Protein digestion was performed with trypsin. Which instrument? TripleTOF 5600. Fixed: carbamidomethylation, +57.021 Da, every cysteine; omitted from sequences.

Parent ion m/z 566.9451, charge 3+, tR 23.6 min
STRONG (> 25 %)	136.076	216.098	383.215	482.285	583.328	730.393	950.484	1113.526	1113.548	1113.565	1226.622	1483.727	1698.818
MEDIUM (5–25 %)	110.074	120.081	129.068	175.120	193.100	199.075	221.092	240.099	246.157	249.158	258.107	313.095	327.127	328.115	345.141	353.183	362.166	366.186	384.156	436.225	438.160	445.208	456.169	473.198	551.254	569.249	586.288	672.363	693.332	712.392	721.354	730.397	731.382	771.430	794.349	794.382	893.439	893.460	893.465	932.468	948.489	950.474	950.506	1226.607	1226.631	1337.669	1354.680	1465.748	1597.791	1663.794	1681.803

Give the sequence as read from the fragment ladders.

For precursor m/z 566.9451 and charge 3+: neutral mass 1697.813 Da.

The y series is read from the C-terminus and starts from water plus a proton (19.018):
y1 175.120: +156.102 = R
y2 246.157: +71.037 = A
y3 383.215: +137.058 = H
y4 482.285: +99.070 = V
y5 583.328: +101.043 = T
y6 730.397: +147.069 = F
y7 893.465: +163.068 = Y
y8 950.484: +57.019 = G
y9 1113.548: +163.064 = Y
y10 1226.631: +113.083 = L/I
y11 1354.680: +128.049 = Q
y12 1483.727: +129.047 = E
Interval from the last y ion to the full peptide (MH+): 215.09 = a gap that could be N + T, or Q + S

Reading the b ions from the N-terminus, with a proton (1.007) as the start:
b2 216.098: +215.091 = a gap that could be N + T, or Q + S
b3 345.141: +129.043 = E
b4 473.198: +128.057 = Q
b5 586.288: +113.090 = L/I

From these steps alone: <gap 215.091>EQLYGYFTVHAR. Leu and Ile weigh the same, so both are written L.

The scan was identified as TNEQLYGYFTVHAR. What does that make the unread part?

- TN: calculated 215.091, observed 215.091
Total: 1697.816 Da calculated, 1697.813 Da from the precursor.

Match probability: 99%
Interpreted peaks: imm H 110.074; imm F 120.081; imm Y 136.076; y1 175.120; b2-NH3 199.075; b2 216.098; int. YG 221.092; int. EQ-H2O 240.099; y2 246.157; int. EQ 258.107; b3-H2O 327.127; b3-NH3 328.115; b3 345.141; y3-NH3 366.186; y3 383.215; int. YGY 384.156; a4 445.208; b4-NH3 456.169; b4 473.198; y4 482.285; b5-NH3 569.249; y5 583.328; b5 586.288; y6-H2O 712.392; y6 730.397; y7 893.465; y8-H2O 932.468; y8 950.484; y9 1113.548; y10 1226.631; y11-NH3 1337.669; y11 1354.680; y12 1483.727; y13 1597.791; precursor 1698.818